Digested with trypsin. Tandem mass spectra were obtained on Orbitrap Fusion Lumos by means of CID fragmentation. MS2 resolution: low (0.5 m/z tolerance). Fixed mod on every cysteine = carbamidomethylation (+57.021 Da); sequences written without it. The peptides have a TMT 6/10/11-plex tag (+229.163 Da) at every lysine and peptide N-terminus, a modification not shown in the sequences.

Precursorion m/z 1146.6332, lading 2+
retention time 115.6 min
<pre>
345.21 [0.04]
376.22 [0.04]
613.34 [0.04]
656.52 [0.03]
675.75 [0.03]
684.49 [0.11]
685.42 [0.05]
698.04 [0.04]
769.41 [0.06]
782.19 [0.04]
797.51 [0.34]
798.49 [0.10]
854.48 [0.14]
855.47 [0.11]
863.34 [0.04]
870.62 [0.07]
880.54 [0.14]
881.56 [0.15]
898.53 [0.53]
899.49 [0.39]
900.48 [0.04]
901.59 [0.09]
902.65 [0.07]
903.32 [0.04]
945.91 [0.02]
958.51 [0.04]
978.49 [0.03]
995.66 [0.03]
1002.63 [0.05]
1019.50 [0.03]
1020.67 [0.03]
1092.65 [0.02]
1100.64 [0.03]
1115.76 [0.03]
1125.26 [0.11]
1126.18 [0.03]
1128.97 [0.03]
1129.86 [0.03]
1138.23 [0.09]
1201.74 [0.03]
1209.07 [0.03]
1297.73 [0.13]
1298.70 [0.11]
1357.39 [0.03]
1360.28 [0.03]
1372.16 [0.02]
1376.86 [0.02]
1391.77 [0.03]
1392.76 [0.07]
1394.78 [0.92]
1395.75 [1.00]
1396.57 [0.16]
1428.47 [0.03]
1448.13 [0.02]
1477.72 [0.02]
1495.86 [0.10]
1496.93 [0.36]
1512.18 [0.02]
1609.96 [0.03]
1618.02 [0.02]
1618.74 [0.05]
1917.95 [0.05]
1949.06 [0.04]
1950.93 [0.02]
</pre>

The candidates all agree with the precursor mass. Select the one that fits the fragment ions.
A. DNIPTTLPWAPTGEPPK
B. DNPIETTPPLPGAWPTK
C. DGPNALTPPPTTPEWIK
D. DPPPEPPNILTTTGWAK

DGPNALTPPPTTPEWIK, listed as C. How many b and y ions does each candidate match? 2 for A, 4 for B, 18 for C and 2 for D.

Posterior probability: 99%
What each peak is:
1395.75 → y10 M+1
1394.78 → y10
898.53 → b7
899.49 → b7 M+1
797.51 → b6
881.56 → b7-NH3
880.54 → b7-H2O
1297.73 → y9
684.49 → b5
1298.70 → y9 M+1
798.49 → b6 M+1
1495.86 → y11
901.59 → y5
870.62 → a7
769.41 → a6
685.42 → b5 M+1
1002.63 → y6
698.04 → y10^2+
613.34 → b4
376.22 → y1
345.21 → b1
1391.77 → b12
978.49 → b8-NH3
995.66 → b8
656.52 → a5
1618.02 → b14
1092.65 → b9
1376.86 → y10-H2O